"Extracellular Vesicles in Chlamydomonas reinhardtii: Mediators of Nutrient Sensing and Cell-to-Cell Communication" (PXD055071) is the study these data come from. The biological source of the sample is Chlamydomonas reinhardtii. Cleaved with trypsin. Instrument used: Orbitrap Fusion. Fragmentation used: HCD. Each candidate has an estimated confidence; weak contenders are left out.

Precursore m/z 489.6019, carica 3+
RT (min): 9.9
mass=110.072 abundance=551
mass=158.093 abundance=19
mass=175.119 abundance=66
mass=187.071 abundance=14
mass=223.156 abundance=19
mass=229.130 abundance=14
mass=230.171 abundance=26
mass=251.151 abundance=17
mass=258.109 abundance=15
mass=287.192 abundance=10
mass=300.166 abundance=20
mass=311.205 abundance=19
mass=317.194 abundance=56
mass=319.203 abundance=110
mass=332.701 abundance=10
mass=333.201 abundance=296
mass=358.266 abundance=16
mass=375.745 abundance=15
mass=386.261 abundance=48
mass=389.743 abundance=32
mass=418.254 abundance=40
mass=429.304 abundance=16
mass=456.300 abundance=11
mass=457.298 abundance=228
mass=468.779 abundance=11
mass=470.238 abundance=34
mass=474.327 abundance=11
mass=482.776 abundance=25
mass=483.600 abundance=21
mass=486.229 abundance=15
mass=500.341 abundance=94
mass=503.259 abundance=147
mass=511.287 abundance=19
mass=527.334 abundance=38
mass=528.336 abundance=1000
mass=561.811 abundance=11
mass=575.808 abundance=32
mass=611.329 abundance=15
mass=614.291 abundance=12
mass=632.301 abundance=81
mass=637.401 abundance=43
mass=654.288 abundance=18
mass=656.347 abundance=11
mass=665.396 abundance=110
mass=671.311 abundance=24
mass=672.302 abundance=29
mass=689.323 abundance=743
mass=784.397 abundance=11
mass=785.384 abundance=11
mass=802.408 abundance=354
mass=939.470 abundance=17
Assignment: [+229.1629]-GVAAHLGEGEAAR
Probability: 0.99
Also possible: -
Modifications: a TMT 6/10/11-plex tag on the N-terminus
Molecular formula: C59[13C]4H104N19[15N]O20
Theoretical neutral mass: 1465.7840 Da
Mass error: -0.1 ppm
Intensity explained: 94%
Backbone bonds with an ion: 12 of 12
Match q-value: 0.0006
From protein: SAM domain-containing protein (CHLRE_16g687966v5, A0A2K3CW66)
Protein positions: 763-775
Neutral mass: 1465.784 Da
Stretches of unproven order: none
Fragment ions: {"imm. H": 110.072, "y1-NH3": 158.093, "y1": 175.119, "int GE": 187.071, "int HL-CO": 223.156, "y2-NH3": 229.130, "tag ion": 230.171, "int HL": 251.151, "int GEA": 258.109, "b1": 287.192, "y3-NH3": 300.166, "y3": 317.194, "b5++": 333.201, "a2": 358.266, "b2": 386.261, "b6++": 389.743, "b7++": 418.254, "a3": 429.304, "b3": 457.298, "y9++": 470.238, "b8++": 482.776, "p-H2O+++": 483.600, "y5-NH3": 486.229, "a4": 500.341, "y5": 503.259, "b9++": 511.287, "b4": 528.336, "b10++": 575.808, "b11++": 611.329, "y6-H2O": 614.291, "y6": 632.301, "a5": 637.401, "b5": 665.396, "y7-H2O": 671.311, "y7-NH3": 672.302, "y7": 689.323, "y8-H2O": 784.397, "y8-NH3": 785.384, "y8": 802.408, "y9": 939.470}